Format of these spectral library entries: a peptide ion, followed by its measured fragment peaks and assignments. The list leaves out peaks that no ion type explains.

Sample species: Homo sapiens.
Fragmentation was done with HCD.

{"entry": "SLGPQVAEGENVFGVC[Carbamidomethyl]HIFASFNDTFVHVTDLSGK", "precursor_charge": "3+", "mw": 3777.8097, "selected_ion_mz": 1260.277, "MZ": [173.13, 201.12, 226.12, 258.15, 283.14, 291.17, 325.19, 337.19, 382.21, 396.22, 404.25, 466.23, 483.26, 519.28, 554.33, 582.33, 620.32, 719.39, 856.45, 955.52, 1102.59, 1103.60, 1203.64, 1299.62, 1318.66, 1432.71, 1499.23, 1499.72, 1555.24, 1563.75, 1579.78, 1599.25, 1599.75, 1666.82, 1737.84, 1738.85, 1884.92, 1885.92], "int": [0.381, 0.153, 1.000, 0.144, 0.808, 0.271, 0.449, 0.248, 0.252, 0.203, 0.300, 0.186, 0.197, 0.219, 0.185, 0.195, 0.871, 0.594, 0.771, 0.293, 0.137, 0.139, 0.255, 0.202, 0.137, 0.171, 0.149, 0.364, 0.236, 0.189, 0.200, 0.248, 0.735, 0.248, 0.186, 0.260, 0.321, 0.510], "ion": ["a2", "b2", "internal-PQ", "b3", "internal-GPQ", "y3", "internal-PQV", "b4-H2O", "internal-GPQV", "internal-LGPQ", "y4", "b5-NH3", "b5", "y5", "a6", "b6", "y6", "y7", "y8", "y9", "y10", "y10 M+1", "y11", "y23++", "y12", "y13", "y27++", "y27++ M+1", "y28-NH3++", "y28++", "y14", "y29++", "y29++ M+1", "y15", "y16", "y16 M+1", "y17", "y17 M+1"]}
Conf.: secure, 99%